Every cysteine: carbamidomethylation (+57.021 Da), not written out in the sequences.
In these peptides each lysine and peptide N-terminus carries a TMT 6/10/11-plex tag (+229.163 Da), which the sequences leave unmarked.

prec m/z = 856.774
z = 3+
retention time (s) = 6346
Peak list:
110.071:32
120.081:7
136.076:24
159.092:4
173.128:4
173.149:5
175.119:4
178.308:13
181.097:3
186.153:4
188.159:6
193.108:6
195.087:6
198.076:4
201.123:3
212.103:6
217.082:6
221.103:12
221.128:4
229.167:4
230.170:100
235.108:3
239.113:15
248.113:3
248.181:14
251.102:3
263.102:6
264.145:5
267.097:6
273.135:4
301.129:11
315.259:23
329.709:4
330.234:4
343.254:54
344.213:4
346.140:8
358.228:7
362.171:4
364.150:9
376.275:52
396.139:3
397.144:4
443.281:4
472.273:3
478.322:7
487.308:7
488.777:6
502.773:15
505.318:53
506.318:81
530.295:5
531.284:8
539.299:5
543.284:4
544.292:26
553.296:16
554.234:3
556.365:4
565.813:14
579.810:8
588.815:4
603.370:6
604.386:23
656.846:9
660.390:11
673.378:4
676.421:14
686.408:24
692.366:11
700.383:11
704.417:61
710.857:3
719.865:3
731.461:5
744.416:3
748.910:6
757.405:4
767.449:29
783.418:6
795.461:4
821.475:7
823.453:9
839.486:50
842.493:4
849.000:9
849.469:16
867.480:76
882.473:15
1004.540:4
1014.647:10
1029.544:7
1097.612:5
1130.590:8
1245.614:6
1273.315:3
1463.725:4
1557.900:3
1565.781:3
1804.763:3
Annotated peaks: 110.071: imm H, 120.081: imm F, 136.076: imm Y, 217.082: int(DT), 221.103: int(HT-H2O), 230.170: tag ion, 235.108: int(FD-CO), 239.113: int(HT), 263.102: int(FD), 273.135: int(YH-CO), 301.129: int(YH), 315.259: a1+, 343.254: b1+, 346.140: int(FDT-H2O), 362.171: int(YPT), 364.150: int(FDT), 376.275: y1+, 478.322: a2+, 487.308: y2-H2O+, 502.773: b6++, 505.318: y2+, 506.318: b2+, 544.292: b7-H2O++, 553.296: b7++, 579.810: b8-H2O++, 588.815: b8++, 603.370: b3+, 604.386: y3+, 676.421: a4+, 686.408: b4-H2O+, 704.417: b4+, 710.857: b10-H2O++, 719.865: b10++, 767.449: y4+, 839.486: a5+, 849.469: b5-H2O+, 867.480: b5+, 882.473: y5+, 1004.540: b6+, 1029.544: y6+, 1130.590: y7+, 1245.614: y8+, 1463.725: y10+
Ranked matches:
- IYPTYHTAFDTFDYVEK	99%
PTMs: only the fixed ones | Elemental formula: C117[13C]8H176N22[15N]2O34 | Cleavages seen: 16 of 16 | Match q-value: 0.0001 | Protein match: Aminopeptidase NAALADL1 (Naaladl1, Q7M758) | Protein positions: 545-561 | Species: Mus musculus

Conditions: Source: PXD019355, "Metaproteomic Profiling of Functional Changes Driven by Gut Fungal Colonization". The sample was sourced from Mus musculus. Recorded for this sample: material: jejunal tissue. Digestion of the proteins employed trypsin. Spectra from Orbitrap Fusion Lumos, fragmentation method HCD.